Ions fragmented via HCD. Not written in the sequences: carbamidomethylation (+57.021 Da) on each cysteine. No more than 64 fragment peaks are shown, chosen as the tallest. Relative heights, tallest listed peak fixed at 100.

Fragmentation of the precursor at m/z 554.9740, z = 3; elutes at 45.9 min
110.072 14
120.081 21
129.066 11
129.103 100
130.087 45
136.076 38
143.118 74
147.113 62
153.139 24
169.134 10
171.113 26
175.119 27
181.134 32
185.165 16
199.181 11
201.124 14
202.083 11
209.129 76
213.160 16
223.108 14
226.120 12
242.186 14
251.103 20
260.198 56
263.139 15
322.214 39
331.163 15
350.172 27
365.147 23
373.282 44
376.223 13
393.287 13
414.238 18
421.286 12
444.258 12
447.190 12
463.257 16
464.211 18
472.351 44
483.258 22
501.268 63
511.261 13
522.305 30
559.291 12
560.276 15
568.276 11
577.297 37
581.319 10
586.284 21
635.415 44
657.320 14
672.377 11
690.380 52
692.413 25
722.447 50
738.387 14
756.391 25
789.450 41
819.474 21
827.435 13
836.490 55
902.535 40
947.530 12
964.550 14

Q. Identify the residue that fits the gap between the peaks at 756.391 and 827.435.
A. The gap comes to 71.044. The residue that fits is alanine (A), residue mass 71.037.

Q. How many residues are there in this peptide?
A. It has 16 residues.

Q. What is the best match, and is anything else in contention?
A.
1. GLKDSPTGANSYVIIK (prob. 0.99)

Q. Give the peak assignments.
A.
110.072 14 ?
120.081 21 ?
129.066 11 internal GA
129.103 100 y1-H2O
130.087 45 y1-NH3
136.076 38 immonium Y
143.118 74 a2
147.113 62 y1
153.139 24 ?
169.134 10 ?
171.113 26 b2
175.119 27 ?
181.134 32 ?
185.165 16 internal VI-CO
199.181 11 ?
201.124 14 ?
202.083 11 internal NS
209.129 76 ?
213.160 16 internal VI
223.108 14 internal SY-CO
226.120 12 ?
242.186 14 y2-H2O
251.103 20 internal SY
260.198 56 y2
263.139 15 internal YV
322.214 39 ?
331.163 15 internal KDS
350.172 27 internal SYV
365.147 23 internal NSY
373.282 44 y3
376.223 13 internal YVI
393.287 13 ?
414.238 18 b4
421.286 12 ?
444.258 12 ?
447.190 12 ?
463.257 16 internal SYVI
464.211 18 ?
472.351 44 y4
483.258 22 b5-H2O
501.268 63 b5
511.261 13 ?
522.305 30 ?
559.291 12 ?
560.276 15 ?
568.276 11 ?
577.297 37 ?
581.319 10 ?
586.284 21 ?
635.415 44 y5
657.320 14 ?
672.377 11 ?
690.380 52 ?
692.413 25 ?
722.447 50 y6
738.387 14 b8-H2O
756.391 25 b8
789.450 41 ?
819.474 21 ?
827.435 13 b9
836.490 55 y7
902.535 40 ?
947.530 12 y9-NH3
964.550 14 y9

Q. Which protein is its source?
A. Calpain-5 (CAPN5, O15484), residues 528 to 543.

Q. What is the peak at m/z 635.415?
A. m/z 635.415 is y5: the last 5 residues (YVIIK), charge 1+.

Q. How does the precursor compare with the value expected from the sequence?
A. The deviation from the calculated m/z of 554.9736 is +0.8 ppm.

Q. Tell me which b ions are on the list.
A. b2, b4, b5, b8 and b9.